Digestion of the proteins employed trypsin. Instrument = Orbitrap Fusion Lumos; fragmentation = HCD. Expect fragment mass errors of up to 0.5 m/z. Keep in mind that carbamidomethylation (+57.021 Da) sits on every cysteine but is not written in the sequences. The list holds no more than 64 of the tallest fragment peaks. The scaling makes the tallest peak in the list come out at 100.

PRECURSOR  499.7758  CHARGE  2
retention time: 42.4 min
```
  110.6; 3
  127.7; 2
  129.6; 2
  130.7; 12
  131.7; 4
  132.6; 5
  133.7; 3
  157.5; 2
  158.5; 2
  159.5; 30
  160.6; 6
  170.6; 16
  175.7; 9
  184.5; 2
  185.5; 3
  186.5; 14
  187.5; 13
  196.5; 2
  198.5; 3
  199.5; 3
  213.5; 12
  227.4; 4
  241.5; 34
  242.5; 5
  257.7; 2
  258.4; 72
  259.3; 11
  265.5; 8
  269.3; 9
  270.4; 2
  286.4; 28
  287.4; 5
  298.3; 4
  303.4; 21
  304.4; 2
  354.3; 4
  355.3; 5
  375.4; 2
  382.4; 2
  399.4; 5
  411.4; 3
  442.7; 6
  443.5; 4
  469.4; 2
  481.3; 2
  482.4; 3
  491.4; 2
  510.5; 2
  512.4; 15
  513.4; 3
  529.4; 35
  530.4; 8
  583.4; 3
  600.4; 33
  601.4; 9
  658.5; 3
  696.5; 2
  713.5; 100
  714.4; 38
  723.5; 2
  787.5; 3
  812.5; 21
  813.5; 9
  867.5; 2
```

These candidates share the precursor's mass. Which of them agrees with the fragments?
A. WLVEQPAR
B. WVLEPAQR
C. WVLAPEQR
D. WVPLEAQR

The answer is WVLAPEQR, option C. b and y ion matches: 3 for A, 7 for B, 9 for C and 5 for D.

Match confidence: high, 99%
Peak labels:
713.5,y6
258.4,a2
714.4,y6 M+1
529.4,y4
600.4,y5
286.4,b2
303.4,y2
812.5,y7
512.4,y4-NH3
813.5,y7 M+1
601.4,y5 M+1
265.5,y4²⁺
530.4,y4 M+1
399.4,b3
583.4,y5-NH3
513.4,y4-NH3 M+1